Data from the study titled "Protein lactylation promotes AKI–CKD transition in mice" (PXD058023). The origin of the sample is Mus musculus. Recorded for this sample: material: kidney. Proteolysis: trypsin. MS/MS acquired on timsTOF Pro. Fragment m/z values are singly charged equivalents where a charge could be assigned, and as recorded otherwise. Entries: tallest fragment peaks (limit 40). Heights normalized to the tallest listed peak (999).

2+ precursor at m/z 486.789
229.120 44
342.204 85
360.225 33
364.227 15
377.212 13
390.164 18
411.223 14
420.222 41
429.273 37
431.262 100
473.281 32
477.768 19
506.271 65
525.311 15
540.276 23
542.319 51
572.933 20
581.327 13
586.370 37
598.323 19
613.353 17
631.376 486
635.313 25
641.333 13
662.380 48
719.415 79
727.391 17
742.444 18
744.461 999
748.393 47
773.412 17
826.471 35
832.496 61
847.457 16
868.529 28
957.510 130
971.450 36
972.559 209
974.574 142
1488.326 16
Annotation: b(2) = 229.120, b(3) = 342.204, y(3) = 360.225, y(6)-NH3++ = 364.227, y(7)++ = 429.273, y(4) = 431.262, b(4) = 542.319, b(5) = 613.353, y(5) = 631.376, b(6) = 727.391, y(6) = 744.461, b(7) = 826.471
Peptide call: DLLK(lac)ANVK - 75%